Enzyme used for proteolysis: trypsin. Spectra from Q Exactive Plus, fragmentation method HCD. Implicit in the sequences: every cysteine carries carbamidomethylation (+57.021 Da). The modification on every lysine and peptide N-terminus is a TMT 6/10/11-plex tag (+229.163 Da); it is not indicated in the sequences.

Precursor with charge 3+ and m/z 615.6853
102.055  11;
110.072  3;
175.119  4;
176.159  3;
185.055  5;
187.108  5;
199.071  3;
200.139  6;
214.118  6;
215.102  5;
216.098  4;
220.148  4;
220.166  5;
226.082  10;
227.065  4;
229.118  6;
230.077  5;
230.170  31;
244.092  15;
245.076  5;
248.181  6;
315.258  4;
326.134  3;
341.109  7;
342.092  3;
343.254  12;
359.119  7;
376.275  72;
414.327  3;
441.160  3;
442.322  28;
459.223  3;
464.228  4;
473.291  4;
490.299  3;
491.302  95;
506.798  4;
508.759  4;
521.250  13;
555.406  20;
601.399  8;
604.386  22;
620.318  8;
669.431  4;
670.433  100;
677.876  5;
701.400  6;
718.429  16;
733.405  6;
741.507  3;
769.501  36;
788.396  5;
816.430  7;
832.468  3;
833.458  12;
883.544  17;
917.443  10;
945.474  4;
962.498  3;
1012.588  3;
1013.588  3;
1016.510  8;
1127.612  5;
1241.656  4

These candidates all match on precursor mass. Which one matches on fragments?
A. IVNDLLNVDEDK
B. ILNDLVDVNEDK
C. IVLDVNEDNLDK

Answer: C

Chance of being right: 99%
Interpreted peaks: 102.055 -> imm E, 187.108 -> internal DV-CO, 214.118 -> internal VN, 215.102 -> internal DV, 216.098 -> internal NE-CO, 226.082 -> internal NE-H2O, 227.065 -> internal ED-H2O, 229.118 -> internal LD, 230.077 -> internal DN, 230.170 -> intact tag, 244.092 -> internal NE, 245.076 -> internal ED, 315.258 -> a1, 341.109 -> internal NED-H2O, 343.254 -> b1, 359.119 -> internal NED, 376.275 -> y1, 414.327 -> a2, 442.322 -> b2, 473.291 -> y2-H2O, 491.302 -> y2, 555.406 -> b3, 604.386 -> y3, 670.433 -> b4, 701.400 -> y4-NH3, 718.429 -> y4, 741.507 -> a5, 769.501 -> b5, 816.430 -> y5-NH3, 833.458 -> y5, 883.544 -> b6, 945.474 -> y6-NH3, 962.498 -> y6, 1012.588 -> b7, 1013.588 -> b7 13C, 1127.612 -> b8, 1241.656 -> b9